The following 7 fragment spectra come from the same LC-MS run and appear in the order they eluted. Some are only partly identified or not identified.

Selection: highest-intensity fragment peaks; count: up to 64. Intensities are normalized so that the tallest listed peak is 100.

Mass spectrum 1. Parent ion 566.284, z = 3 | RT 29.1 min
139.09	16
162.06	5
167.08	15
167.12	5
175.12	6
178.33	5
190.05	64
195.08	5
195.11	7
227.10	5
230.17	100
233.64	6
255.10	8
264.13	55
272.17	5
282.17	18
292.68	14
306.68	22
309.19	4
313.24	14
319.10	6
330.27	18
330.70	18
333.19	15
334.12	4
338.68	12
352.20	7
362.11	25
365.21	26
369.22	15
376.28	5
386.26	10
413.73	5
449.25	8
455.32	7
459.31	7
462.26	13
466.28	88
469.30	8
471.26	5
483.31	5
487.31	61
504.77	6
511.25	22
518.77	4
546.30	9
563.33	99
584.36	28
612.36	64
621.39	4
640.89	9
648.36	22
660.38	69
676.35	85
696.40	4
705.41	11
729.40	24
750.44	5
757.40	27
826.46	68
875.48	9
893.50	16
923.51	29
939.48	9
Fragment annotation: 162.06 -> a1, 167.12 -> int PP-CO, 175.12 -> y1, 190.05 -> b1, 195.11 -> int PP, 230.17 -> whole tag, 233.64 -> y4²⁺, 255.10 -> b2-CH4SO, 272.17 -> y2, 282.17 -> y5²⁺, 319.10 -> b2, 330.70 -> y6²⁺, 338.68 -> b3²⁺, 352.20 -> y3-NH3, 362.11 -> int PPS[Phospho], 365.21 -> y7-H3PO4²⁺, 369.22 -> y3, 413.73 -> y8-H3PO4²⁺, 449.25 -> y4-NH3, 455.32 -> int K[TMT6plex]P, 459.31 -> int EK[TMT6plex]-CO, 462.26 -> y9-H3PO4²⁺, 466.28 -> y4, 469.30 -> int EK[TMT6plex]-H2O, 487.31 -> int EK[TMT6plex], 511.25 -> y9²⁺, 518.77 -> b7-H3PO4²⁺, 546.30 -> y5-NH3, 563.33 -> y5, 584.36 -> int EK[TMT6plex]P, 612.36 -> b3-CH4SO, 640.89 -> y10-H3PO4²⁺, 648.36 -> a3, 660.38 -> y6, 676.35 -> b3, 705.41 -> y11-H3PO4²⁺, 729.40 -> y7-H3PO4, 826.46 -> y8-H3PO4, 923.51 -> y9-H3PO4, 939.48 -> b6-H3PO4
Peptide call: [Acetyl]-M[Oxidation]EK[TMT6plex]PPS[Phospho]PPPPPR, 0.99

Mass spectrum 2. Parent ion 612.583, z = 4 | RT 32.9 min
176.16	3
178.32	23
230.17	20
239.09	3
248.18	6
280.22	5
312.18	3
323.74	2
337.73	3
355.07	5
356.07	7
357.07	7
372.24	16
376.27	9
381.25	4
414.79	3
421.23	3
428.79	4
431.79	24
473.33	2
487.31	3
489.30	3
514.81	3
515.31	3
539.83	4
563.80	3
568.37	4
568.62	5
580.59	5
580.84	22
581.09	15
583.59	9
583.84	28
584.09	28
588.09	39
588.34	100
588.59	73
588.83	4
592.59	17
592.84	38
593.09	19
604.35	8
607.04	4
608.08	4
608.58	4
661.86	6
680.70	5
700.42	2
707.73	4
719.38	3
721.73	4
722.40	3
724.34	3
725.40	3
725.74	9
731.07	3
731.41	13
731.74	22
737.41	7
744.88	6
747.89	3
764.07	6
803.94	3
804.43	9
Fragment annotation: 230.17 -> whole tag, 337.73 -> b2²⁺, 372.24 -> b3-H3PO4²⁺, 376.27 -> y1, 421.23 -> b3²⁺, 428.79 -> b4-H3PO4²⁺, 431.79 -> y3²⁺, 487.31 -> y2-H2O, 489.30 -> y4²⁺, 539.83 -> y5²⁺, 588.09 -> precursor-H3PO4⁴⁺, 588.34 -> precursor-H3PO4⁴⁺ iso1, 588.59 -> precursor-H3PO4⁴⁺ iso2, 604.35 -> y6²⁺, 608.08 -> precursor-H2O⁴⁺, 661.86 -> y7²⁺, 803.94 -> y10²⁺
Peptide call: [TMT6plex]-K[TMT6plex]SS[Phospho]LGNDETDK[TMT6plex]EK[TMT6plex], 0.85 or [TMT6plex]-K[TMT6plex]S[Phospho]SLGNDETDK[TMT6plex]EK[TMT6plex], 0.10
These differ only in where the modification sits.

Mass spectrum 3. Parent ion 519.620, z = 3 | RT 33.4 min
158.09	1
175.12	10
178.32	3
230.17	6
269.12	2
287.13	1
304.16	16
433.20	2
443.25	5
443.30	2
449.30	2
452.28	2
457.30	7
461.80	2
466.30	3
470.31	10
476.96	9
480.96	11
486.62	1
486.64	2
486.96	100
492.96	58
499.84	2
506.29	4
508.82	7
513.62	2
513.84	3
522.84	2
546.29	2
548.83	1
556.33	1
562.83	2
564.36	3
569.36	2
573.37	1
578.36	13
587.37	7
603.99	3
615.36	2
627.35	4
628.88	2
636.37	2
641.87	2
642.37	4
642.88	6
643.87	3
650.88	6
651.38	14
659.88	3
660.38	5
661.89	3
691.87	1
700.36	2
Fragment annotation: 158.09 -> y1-NH3, 175.12 -> y1, 230.17 -> whole tag, 287.13 -> y2-NH3, 304.16 -> y2, 433.20 -> y3, 443.25 -> b3-H3PO4, 452.28 -> y5²⁺, 457.30 -> b5-H3PO4²⁺, 486.96 -> precursor-H3PO4³⁺, 506.29 -> b5²⁺, 508.82 -> y6²⁺, 513.62 -> precursor-H2O³⁺, 513.84 -> b6-H3PO4²⁺, 546.29 -> y4, 556.33 -> b4-H3PO4, 562.83 -> b6²⁺, 578.36 -> b7-H3PO4²⁺, 627.35 -> b7²⁺, 642.88 -> b8-H3PO4²⁺, 691.87 -> b8²⁺
Peptide call: [TMT6plex]-GSS[Phospho]LK[TMT6plex]IEER, 0.55 or [TMT6plex]-GS[Phospho]SLK[TMT6plex]IEER, 0.45
These differ only in where the modification sits.

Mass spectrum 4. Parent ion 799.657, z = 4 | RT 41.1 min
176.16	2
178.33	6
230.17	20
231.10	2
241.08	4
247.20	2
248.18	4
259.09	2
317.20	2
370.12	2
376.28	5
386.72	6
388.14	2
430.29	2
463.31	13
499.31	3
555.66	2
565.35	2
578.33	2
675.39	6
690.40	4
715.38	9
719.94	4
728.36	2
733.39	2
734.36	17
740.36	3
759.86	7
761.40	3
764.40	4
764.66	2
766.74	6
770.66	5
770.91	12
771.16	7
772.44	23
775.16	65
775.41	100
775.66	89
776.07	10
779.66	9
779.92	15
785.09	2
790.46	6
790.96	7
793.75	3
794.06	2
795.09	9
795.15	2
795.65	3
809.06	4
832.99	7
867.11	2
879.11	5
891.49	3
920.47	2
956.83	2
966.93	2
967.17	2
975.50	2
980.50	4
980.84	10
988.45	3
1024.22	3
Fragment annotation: 230.17 -> whole tag, 317.20 -> b1, 376.28 -> y1, 386.72 -> y5²⁺, 430.29 -> b2, 463.31 -> y2, 499.31 -> b3-H2O, 565.35 -> y6²⁺, 578.33 -> y3, 675.39 -> y4, 690.40 -> y8²⁺, 715.38 -> b5-H2O, 733.39 -> b5, 759.86 -> b12-H3PO4²⁺, 772.44 -> y5, 775.16 -> precursor-H3PO4⁴⁺, 775.41 -> precursor-H3PO4⁴⁺ iso1, 775.66 -> precursor-H3PO4⁴⁺ iso2, 790.46 -> y10²⁺, 790.96 -> y10²⁺ iso1, 795.15 -> precursor-H2O⁴⁺, 891.49 -> y12²⁺
Peptide call: [TMT6plex]-SLSTDTS[Phospho]RQESDTVSYK[TMT6plex]PPDSK[TMT6plex], 0.50 or [TMT6plex]-SLSTDT[Phospho]SRQESDTVSYK[TMT6plex]PPDSK[TMT6plex], 0.20 or [TMT6plex]-SLS[Phospho]TDTSRQESDTVSYK[TMT6plex]PPDSK[TMT6plex], 0.15 or [TMT6plex]-SLSTDTSRQES[Phospho]DTVSYK[TMT6plex]PPDSK[TMT6plex], 0.05
These differ only in where the modification sits.

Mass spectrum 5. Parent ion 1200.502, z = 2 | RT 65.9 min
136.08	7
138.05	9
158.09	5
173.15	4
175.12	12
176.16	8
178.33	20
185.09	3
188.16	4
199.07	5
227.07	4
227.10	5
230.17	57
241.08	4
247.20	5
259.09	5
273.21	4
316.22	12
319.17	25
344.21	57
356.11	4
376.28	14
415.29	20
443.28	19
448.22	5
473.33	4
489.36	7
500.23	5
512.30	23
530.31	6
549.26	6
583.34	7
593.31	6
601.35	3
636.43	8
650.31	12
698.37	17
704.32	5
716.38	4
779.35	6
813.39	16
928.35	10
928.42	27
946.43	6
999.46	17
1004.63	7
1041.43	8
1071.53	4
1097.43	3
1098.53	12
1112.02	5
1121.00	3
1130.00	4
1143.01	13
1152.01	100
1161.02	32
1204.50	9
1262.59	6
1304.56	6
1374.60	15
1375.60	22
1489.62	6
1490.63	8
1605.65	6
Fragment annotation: 136.08 -> immonium Y, 158.09 -> y1-NH3, 175.12 -> y1, 230.17 -> whole tag, 316.22 -> a1, 319.17 -> y3, 344.21 -> b1, 415.29 -> a2, 443.28 -> b2, 448.22 -> y4, 512.30 -> b3-H3PO4, 549.26 -> y5, 583.34 -> b4-H3PO4, 650.31 -> y6, 698.37 -> b5-H3PO4, 779.35 -> y7, 813.39 -> b6-H3PO4, 928.35 -> y8, 928.42 -> b7-H3PO4, 999.46 -> b8-H3PO4, 1041.43 -> y9, 1097.43 -> b8, 1098.53 -> b9-H3PO4, 1204.50 -> y10, 1374.60 -> y12, 1375.60 -> y12 iso1, 1489.62 -> y13, 1490.63 -> y13 iso1
Peptide call: [TMT6plex]-NVS[Phospho]ADDDAVYIC[Methylthio]ETTEGSR, 0.99

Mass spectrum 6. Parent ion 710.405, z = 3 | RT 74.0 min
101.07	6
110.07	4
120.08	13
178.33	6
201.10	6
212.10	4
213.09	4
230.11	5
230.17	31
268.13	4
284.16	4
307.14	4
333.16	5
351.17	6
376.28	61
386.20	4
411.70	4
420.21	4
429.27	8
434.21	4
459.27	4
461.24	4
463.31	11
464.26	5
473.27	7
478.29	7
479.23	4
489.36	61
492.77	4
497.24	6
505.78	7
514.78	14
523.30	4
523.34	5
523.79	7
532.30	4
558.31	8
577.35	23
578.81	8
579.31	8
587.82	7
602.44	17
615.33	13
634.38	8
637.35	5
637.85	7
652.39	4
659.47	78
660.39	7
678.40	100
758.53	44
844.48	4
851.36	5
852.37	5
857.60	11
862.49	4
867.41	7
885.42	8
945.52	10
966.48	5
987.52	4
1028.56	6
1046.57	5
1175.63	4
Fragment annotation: 101.07 -> immonium Q, 120.08 -> immonium F, 212.10 -> int TQ-H2O, 230.11 -> int TQ, 230.17 -> whole tag, 376.28 -> y1, 478.29 -> b2, 489.36 -> y2, 577.35 -> b3, 602.44 -> y3, 659.47 -> y4, 660.39 -> b4-H2O, 678.40 -> b4, 758.53 -> y5, 844.48 -> b6-H2O, 857.60 -> y6, 862.49 -> b6, 945.52 -> b7-H3PO4, 1046.57 -> b8-H3PO4
Peptide call: [TMT6plex]-FTVTPST[Phospho]TQVVGILK[TMT6plex], 0.65 or [TMT6plex]-FTVTPS[Phospho]TTQVVGILK[TMT6plex], 0.20 or [TMT6plex]-FTVTPSTT[Phospho]QVVGILK[TMT6plex], 0.10
These differ only in where the modification sits.

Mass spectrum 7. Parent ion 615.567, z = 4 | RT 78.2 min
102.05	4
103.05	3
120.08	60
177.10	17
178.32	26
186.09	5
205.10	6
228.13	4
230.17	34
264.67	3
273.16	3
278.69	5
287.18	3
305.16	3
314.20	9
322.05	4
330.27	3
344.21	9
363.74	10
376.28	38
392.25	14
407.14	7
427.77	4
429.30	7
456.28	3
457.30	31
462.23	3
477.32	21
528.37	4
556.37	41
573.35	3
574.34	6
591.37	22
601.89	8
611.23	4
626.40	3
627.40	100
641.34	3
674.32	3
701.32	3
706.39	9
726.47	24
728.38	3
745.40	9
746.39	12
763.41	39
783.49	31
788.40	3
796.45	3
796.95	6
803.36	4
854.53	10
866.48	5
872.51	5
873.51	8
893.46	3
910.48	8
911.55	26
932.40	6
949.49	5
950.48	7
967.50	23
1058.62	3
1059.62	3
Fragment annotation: 120.08 -> immonium F, 177.10 -> int GF-CO, 186.09 -> int GAG, 205.10 -> int GF, 228.13 -> int AVG, 230.17 -> whole tag, 287.18 -> y3-H2O²⁺, 322.05 -> int C[Methylthio]DG, 344.21 -> b1, 376.28 -> y1, 429.30 -> a2, 457.30 -> b2, 477.32 -> y2, 528.37 -> a3, 556.37 -> b3, 573.35 -> y3-H2O, 574.34 -> y3-NH3, 591.37 -> y3, 627.40 -> b4, 701.32 -> y11²⁺, 706.39 -> y4, 726.47 -> b5, 745.40 -> y5-H2O, 746.39 -> y5-NH3, 763.41 -> y5, 783.49 -> b6, 803.36 -> y13²⁺, 854.53 -> b7, 893.46 -> y6-NH3, 910.48 -> y6, 911.55 -> b8, 949.49 -> y7-H2O, 950.48 -> y7-NH3, 967.50 -> y7, 1058.62 -> b9, 1059.62 -> b9 iso1
Peptide call: [TMT6plex]-NIVAVGAGFC[Methylthio]DGLGFGDNTK[TMT6plex], 0.99

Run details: The sample was prepared from Mus musculus. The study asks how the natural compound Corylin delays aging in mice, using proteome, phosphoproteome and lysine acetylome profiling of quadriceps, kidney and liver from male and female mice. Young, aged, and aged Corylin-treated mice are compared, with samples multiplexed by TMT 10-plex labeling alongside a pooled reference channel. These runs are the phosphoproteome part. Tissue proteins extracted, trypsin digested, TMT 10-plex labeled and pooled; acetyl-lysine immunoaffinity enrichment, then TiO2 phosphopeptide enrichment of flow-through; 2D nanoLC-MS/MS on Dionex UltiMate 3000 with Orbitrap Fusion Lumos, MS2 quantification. Experimental condition: strain: C57BL/6J; material: quadriceps muscle; extract: TiO2 phosphopeptide enrichment (acetyl-lysine flow-through); sex: male; mixed groups: young, aged, aged + Corylin, pooled reference. The digestion used trypsin. The spectra were recorded on Orbitrap Fusion Lumos.